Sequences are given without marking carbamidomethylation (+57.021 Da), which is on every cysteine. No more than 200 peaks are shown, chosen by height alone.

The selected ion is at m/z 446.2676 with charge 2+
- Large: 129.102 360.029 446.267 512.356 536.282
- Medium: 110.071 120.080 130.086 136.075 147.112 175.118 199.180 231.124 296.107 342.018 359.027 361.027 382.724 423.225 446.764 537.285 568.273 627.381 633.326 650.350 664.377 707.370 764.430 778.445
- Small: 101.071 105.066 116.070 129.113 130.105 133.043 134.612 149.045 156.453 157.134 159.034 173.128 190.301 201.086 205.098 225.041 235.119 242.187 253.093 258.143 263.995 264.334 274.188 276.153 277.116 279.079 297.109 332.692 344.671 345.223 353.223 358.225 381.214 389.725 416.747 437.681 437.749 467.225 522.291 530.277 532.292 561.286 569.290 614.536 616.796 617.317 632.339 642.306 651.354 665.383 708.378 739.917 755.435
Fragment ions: 147.11 [y1] | 276.15 [y2] | 423.23 [y3] | 522.29 [y4] | 650.35 [y5] | 778.45 [y6] | 389.73 [y6++] | 242.19 [b2] | 129.10 [y1-H2O] | 130.09 [y1-NH3] | 258.14 [y2-H2O] | 632.34 [y5-H2O] | 633.33 [y5-NH3] | 381.21 [y6-NH3++] | 446.27 [precursor++] | 101.07 [imm. Q] | 120.08 [imm. F] | 130.11 [y1-H2O 13C] | 446.76 [precursor++ 13C] | 651.35 [y5 13C]
Match: IKQVFEK
Certainty: 99%
Modified residues: none
Monoisotopic mass: 890.5226 Da
Share of listed intensity explained: 34%
Bond coverage: 6 of 6
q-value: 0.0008
Observed mass: 890.521 Da
Residues whose order the peaks leave open: none

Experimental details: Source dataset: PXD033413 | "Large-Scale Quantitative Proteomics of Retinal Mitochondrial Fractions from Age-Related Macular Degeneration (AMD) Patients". The biological material was derived from Homo sapiens. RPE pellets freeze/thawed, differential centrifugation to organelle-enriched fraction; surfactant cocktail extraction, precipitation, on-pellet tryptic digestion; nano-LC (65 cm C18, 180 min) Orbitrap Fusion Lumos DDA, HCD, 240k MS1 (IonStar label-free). Sample details: material: retinal pigment epithelium, organelle-enriched fraction; clinical group: early AMD (Minnesota Grading System stage 2). Proteins were subjected to digestion with trypsin. Instrument of acquisition: Orbitrap Fusion Lumos.